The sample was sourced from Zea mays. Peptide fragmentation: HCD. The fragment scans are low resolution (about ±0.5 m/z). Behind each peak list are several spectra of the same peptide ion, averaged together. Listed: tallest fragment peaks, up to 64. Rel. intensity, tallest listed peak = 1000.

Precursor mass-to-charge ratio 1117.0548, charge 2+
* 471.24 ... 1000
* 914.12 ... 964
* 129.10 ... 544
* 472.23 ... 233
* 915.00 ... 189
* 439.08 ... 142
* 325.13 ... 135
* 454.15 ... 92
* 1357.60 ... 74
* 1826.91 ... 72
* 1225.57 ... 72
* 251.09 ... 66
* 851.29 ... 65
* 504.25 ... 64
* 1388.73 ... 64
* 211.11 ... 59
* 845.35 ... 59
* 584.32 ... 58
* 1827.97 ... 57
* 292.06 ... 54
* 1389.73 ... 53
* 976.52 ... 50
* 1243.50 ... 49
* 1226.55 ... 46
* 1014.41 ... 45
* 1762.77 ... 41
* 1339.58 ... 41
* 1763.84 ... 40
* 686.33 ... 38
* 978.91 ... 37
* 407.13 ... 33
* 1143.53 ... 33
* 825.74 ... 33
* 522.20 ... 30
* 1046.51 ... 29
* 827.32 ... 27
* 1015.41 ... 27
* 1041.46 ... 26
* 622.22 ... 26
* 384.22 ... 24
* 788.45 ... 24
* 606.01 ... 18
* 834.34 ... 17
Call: DYKPPDEPVSEYQTIPLNK [90%]
Modifications: none
Chemical formula: C101H153N23O34
Calculated monoisotopic mass: 2232.0950 Da
Intensity explained: 72%
Backbone bonds with an ion: 6 of 18
Order taken from the database: D1-K3, P5-E7, P8-V9, S10-E11, Y12-I15, P16-K19
Peak identities: y1-H2O 129.10; a2 251.09; b3 407.13; y4-NH3 454.15; y4 471.24; y4 M+1 472.23; b4 504.25; b7-H2O 827.32; b7 845.35; y16^2 914.12; y8 976.52; b9 1041.46; y12 1388.73; y12 M+1 1389.73; b15 1762.77; b15 M+1 1763.84; y16 1826.91; y16 M+1 1827.97